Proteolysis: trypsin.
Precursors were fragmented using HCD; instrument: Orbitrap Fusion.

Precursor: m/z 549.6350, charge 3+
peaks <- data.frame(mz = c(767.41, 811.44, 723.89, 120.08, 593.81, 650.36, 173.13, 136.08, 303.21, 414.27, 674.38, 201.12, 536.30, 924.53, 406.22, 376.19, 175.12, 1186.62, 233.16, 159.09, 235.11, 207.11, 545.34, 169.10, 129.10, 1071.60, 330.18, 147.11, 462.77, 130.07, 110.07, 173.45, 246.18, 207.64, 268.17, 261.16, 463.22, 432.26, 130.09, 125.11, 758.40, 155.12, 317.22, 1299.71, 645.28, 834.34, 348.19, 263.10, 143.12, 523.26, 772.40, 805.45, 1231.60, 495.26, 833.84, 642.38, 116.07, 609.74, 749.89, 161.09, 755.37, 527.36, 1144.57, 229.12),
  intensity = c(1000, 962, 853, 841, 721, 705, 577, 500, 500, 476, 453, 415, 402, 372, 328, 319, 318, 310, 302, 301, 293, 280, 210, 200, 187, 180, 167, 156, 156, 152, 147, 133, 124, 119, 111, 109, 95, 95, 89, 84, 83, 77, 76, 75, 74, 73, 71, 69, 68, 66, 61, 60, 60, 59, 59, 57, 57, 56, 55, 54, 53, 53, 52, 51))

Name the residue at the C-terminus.
Arginine, symbol R.

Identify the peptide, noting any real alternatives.
1. LSFLDFLHELEKR | 0.99

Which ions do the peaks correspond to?
110.07 is imm(H) | 120.08 is imm(F) | 173.13 is a2 | 175.12 is y1 | 201.12 is b2 | 207.11 is internal SF-CO | 229.12 is internal LD | 233.16 is internal FL-CO | 235.11 is internal SF | 261.16 is internal FL | 263.10 is internal DF | 303.21 is y2 | 330.18 is b3-H2O | 348.19 is b3 | 376.19 is internal FLD | 406.22 is y6 2+ | 432.26 is y3 | 462.77 is y7 2+ | 463.22 is internal SFLD | 523.26 is internal FLDF | 536.30 is y8 2+ | 545.34 is y4 | 593.81 is y9 2+ | 650.36 is y10 2+ | 674.38 is y5 | 723.89 is y11 2+ | 758.40 is y12-H2O 2+ | 767.41 is y12 2+ | 811.44 is y6 | 924.53 is y7 | 1071.60 is y8 | 1186.62 is y9 | 1299.71 is y10

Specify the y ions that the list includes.
y1, y2, y3, y4, y5, y6, y7, y8, y9, y10, y11 and y12.